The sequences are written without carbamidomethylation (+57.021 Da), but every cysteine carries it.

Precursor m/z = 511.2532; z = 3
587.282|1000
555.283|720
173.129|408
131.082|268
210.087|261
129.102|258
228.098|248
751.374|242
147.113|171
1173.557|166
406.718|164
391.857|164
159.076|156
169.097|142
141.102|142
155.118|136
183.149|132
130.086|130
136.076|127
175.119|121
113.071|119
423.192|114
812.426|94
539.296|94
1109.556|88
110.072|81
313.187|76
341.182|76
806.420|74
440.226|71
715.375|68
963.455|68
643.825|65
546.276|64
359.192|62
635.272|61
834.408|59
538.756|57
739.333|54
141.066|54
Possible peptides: {"ASSAVVDSDLDIDPK": "highly likely, 90%"}
Modified residues: none
Elemental formula: C64H106N16O27
Precursor error: -2.3 ppm
Share of listed intensity explained: 25%
Backbone bonds with an ion: 4 of 14
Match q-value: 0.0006
Residues whose order the peaks leave open: A1-S2, A4-I12, D13-P14
Matched peaks: 129.102 -> y1-H2O, 130.086 -> y1-NH3, 131.082 -> a2, 141.066 -> b2-H2O, 147.113 -> y1, 159.076 -> b2, 228.098 -> b3-H2O, 341.182 -> y3-H2O, 359.192 -> y3, 643.825 -> y12²⁺, 1173.557 -> b12

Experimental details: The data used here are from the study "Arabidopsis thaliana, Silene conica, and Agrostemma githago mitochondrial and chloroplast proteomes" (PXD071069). The study asks how loss of mitochondrial tRNA and ribosomal protein genes has reshaped the mitochondrial translation machinery, by comparing proteomes of purified mitochondria, purified chloroplasts and total leaf tissue across flowering plants with different mitochondrial gene content. Two biological replicates were taken per species and sample type. This subset holds the Arabidopsis thaliana purified chloroplast replicates. Enzymatic digestion was performed using trypsin. Spectra were recorded on Q Exactive HF using HCD fragmentation.